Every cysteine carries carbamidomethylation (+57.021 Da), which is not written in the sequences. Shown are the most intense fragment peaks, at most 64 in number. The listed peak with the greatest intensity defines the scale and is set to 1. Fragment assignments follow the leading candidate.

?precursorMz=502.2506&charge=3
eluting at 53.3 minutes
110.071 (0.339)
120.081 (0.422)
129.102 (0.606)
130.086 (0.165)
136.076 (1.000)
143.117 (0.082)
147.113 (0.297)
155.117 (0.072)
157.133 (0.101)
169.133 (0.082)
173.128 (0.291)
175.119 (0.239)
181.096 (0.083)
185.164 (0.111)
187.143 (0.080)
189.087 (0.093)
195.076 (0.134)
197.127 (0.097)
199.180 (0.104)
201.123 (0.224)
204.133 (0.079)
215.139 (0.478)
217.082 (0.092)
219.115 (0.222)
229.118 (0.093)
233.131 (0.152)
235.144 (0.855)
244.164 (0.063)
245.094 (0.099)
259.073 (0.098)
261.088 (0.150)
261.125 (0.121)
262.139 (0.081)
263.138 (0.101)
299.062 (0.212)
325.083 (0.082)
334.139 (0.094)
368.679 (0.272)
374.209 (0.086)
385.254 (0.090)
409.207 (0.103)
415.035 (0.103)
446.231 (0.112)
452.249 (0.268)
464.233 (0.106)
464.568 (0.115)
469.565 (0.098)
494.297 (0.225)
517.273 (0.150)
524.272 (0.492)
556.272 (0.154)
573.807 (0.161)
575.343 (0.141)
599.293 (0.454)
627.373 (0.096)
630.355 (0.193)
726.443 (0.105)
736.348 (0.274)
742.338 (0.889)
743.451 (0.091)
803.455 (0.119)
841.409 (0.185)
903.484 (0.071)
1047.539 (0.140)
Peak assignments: 175.119 is y1+ +R; 599.293 is y4+ +FNY; 736.348 is y5+ +H; 368.679 is y5++; 1047.539 is y8+ +PTI; 524.272 is y8++; 573.807 is y9++ +V; 464.233 is y11+++ +PM[Oxidation]; 195.076 is b2-NH3+; 110.071 is imm. H; 120.081 is imm. F; 136.076 is imm. Y; 464.568 is y11+++ isotope
Proposed peptides: {"NPM[Oxidation]VPTIHFNYR": "90%"}
Modified residues: oxidation on M3 | Bonds covered: 6 of 11 | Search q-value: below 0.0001 | From protein: coproporphyrinogen oxidase (100119936, A0A7M7IUB3) | Taxon: Nasonia vitripennis | Precursor neutral mass: 1503.730 Da

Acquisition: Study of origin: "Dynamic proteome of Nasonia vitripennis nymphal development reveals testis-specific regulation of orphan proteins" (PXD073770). Material from Nasonia vitripennis was analysed. Digestion was done with trypsin. Measured on Q Exactive HF.